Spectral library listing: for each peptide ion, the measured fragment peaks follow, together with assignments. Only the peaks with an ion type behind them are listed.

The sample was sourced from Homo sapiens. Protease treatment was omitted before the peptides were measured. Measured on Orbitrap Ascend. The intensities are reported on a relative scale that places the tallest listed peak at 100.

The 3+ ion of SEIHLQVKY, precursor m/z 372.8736
'110.071': 54.4 <Imm-H>
'136.076': 56.0 <Imm-Y>
'182.081': 22.6 <y(1)>
'189.087': 68.1 <a(2)>
'217.082': 17.1 <b(2)>
'310.176': 34.7 <y(2)>
'409.245': 15.7 <y(3)>
'520.279': 15.1 <y(4)-NH3>
'537.304': 12.8 <y(4)>
'650.388': 38.6 <y(5)>
'787.448': 100.0 <y(6)>
'900.533': 24.9 <y(7)>
ID confidence: 0.99

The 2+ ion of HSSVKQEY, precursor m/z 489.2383
'110.071': 24.2 <Imm-H>
'136.076': 4.8 <Imm-Y>
'182.082': 8.3 <y(1)>
'197.104': 2.3 <a(2)>
'225.099': 14.3 <b(2)>
'228.171': 1.3 <internal VK>
'240.098': 1.3 <internal QE-H2O>
'258.109': 2.1 <internal QE>
'293.114': 13.6 <y(2)-H2O>
'393.187': 5.2 <b(4)-H2O>
'411.199': 9.5 <b(4)>
'421.173': 3.1 <y(3)-H2O>
'443.263': 1.5 <internal SVKQ>
'521.282': 2.3 <b(5)-H2O>
'539.294': 6.7 <b(5)>
'567.277': 6.7 <y(4)>
'649.342': 11.5 <b(6)-H2O>
'650.329': 4.4 <b(6)-NH3>
'666.349': 2.0 <y(5)>
'753.378': 9.6 <y(6)>
'778.384': 15.3 <b(7)-H2O>
'779.374': 2.2 <b(7)-NH3>
'796.391': 21.3 <b(7)>
'840.411': 13.0 <y(7)>
'977.466': 100.0 <prec>
ID confidence: 0.99

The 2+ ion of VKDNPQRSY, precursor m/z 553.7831
'228.171': 5.8 <b(2)>
'343.199': 4.7 <b(3)>
'457.241': 4.4 <b(4)>
'650.326': 39.9 <y(5)>
'764.371': 27.8 <y(6)>
'879.397': 100.0 <y(7)>
'1007.494': 40.6 <y(8)>
ID confidence: 0.98

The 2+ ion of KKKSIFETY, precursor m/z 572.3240
'120.081': 34.3 <Imm-F>
'136.076': 68.2 <Imm-Y>
'182.081': 46.2 <y(1)>
'265.119': 12.7 <y(2)-H2O>
'283.129': 48.4 <y(2)>
'472.783': 13.7 <b(8)-H2O++>
'473.274': 12.5 <b(8)-NH3++>
'585.413': 9.7 <b(5)>
'732.475': 18.2 <b(6)>
'861.516': 54.3 <b(7)>
'887.453': 14.6 <y(7)>
'962.563': 100.0 <b(8)>
ID confidence: 0.99